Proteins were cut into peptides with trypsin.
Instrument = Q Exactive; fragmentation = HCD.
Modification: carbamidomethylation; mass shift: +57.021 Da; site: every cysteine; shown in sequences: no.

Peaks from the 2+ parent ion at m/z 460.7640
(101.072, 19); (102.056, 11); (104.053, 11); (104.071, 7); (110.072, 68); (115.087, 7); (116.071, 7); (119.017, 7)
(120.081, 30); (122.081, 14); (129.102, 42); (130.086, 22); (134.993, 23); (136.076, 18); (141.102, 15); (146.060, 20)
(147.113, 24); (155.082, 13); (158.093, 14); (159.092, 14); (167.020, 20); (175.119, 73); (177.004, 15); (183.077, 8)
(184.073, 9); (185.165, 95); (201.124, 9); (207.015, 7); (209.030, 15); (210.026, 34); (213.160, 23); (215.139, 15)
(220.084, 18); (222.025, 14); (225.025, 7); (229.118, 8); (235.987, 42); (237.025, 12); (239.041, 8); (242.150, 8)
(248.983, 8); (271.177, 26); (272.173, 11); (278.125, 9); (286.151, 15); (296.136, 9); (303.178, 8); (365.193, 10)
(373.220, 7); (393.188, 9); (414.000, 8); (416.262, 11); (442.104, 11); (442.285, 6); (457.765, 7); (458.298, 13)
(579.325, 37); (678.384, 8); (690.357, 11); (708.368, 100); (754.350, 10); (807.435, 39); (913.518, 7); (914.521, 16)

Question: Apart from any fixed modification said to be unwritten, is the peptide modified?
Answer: No, none.

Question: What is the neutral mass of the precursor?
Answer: In daltons, 919.513, from (m/z − 1.00728) × 2.

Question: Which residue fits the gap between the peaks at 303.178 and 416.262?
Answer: The spacing comes out at 113.084. That corresponds to leucine or isoleucine (L/I), residue mass 113.084.

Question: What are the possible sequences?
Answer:
#1 IVEYLQR: 0.95

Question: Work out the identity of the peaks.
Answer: y5 = 708.368; a2 = 185.165; y1 = 175.119; y6 = 807.435; y4 = 579.325; b2 = 213.160; immonium Q = 101.072; immonium Y = 136.076; y2-NH3 = 286.151; y1-NH3 = 158.093; y5-H2O = 690.357; immonium E = 102.056; y3 = 416.262; y2 = 303.178

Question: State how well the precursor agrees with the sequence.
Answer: m/z calculated: 460.7636. Resulting error: +0.8 ppm.

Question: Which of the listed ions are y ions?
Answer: y1, y2, y3, y4, y5 and y6.